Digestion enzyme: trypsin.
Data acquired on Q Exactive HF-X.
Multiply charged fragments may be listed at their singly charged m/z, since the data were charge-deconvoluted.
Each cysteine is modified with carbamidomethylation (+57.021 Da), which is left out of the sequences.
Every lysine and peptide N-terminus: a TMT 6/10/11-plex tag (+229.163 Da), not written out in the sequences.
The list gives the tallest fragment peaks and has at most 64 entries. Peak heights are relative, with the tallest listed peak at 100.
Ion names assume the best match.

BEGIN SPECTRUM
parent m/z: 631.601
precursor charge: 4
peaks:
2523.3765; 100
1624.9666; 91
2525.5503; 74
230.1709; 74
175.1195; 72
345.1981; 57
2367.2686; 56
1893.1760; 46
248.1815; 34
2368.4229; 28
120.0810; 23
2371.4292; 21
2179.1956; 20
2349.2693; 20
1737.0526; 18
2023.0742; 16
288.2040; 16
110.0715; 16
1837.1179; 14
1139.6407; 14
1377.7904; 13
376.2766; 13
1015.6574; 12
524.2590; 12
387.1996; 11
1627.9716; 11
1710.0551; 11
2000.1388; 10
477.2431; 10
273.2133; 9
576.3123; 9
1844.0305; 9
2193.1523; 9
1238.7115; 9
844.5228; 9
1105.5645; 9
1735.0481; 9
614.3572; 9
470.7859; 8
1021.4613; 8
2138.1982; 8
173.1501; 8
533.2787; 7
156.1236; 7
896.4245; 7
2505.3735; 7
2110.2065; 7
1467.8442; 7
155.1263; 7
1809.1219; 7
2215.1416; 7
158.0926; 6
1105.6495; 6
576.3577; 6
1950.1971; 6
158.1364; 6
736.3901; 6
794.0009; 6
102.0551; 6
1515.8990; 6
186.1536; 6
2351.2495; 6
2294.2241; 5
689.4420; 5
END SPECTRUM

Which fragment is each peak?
{"y1 +R": 175.12, "y3 +PD": 387.20, "y4 +H": 524.26, "y9": 1627.97, "y14": 2179.20, "b1 +N(+0.98)": 345.20, "b3 +ST": 533.28, "b6 +FSE": 896.42, "b11": 2000.14, "b14 +HPD": 2349.27, "y1-NH3": 158.09, "parent": 2523.38, "imm. E": 102.06, "imm. H": 110.07, "imm. F": 120.08, "whole tag": 230.17}

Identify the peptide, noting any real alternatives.
* N(+0.98)STFSEIFKKEHPDR	almost certain, 99%

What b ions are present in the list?
b1, b3, b6, b11 and b14.

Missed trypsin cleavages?
2 in total, after K9 and K10.

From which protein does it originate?
Transketolase (TKT, P29401), residues 344 to 358.

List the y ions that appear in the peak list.
y1, y3, y4, y9 and y14.